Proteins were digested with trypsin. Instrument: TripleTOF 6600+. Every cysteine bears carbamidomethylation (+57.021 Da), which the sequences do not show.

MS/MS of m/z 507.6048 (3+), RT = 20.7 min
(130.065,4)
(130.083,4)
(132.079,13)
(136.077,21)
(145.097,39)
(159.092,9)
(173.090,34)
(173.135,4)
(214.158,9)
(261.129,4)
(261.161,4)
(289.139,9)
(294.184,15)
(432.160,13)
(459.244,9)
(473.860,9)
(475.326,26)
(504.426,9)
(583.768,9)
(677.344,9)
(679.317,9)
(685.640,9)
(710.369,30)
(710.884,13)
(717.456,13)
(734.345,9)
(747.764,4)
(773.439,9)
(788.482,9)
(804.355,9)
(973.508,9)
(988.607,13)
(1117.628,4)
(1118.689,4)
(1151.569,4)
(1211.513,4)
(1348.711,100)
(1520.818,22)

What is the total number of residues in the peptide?
Its length is 14 residues.

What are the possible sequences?
TAACETVAEIISKK, 0.99

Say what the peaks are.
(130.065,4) [unknown]
(130.083,4) [unknown]
(132.079,13) [unknown]
(136.077,21) [unknown]
(145.097,39) [a2]
(159.092,9) [unknown]
(173.090,34) [b2]
(173.135,4) [unknown]
(214.158,9) [unknown]
(261.129,4) [unknown]
(261.161,4) [unknown]
(289.139,9) [unknown]
(294.184,15) [unknown]
(432.160,13) [unknown]
(459.244,9) [unknown]
(473.860,9) [unknown]
(475.326,26) [y4]
(504.426,9) [unknown]
(583.768,9) [unknown]
(677.344,9) [unknown]
(679.317,9) [unknown]
(685.640,9) [unknown]
(710.369,30) [y13²⁺]
(710.884,13) [unknown]
(717.456,13) [y6]
(734.345,9) [unknown]
(747.764,4) [unknown]
(773.439,9) [unknown]
(788.482,9) [y7]
(804.355,9) [b8]
(973.508,9) [unknown]
(988.607,13) [y9]
(1117.628,4) [y10]
(1118.689,4) [unknown]
(1151.569,4) [unknown]
(1211.513,4) [unknown]
(1348.711,100) [y12]
(1520.818,22) [unknown]

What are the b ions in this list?
b2 and b8.

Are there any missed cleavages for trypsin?
missed=1; after K13.

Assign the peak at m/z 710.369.
The signal at m/z 710.369 is annotated y13²⁺: the last 13 residues (AACETVAEIISKK), charge 2+.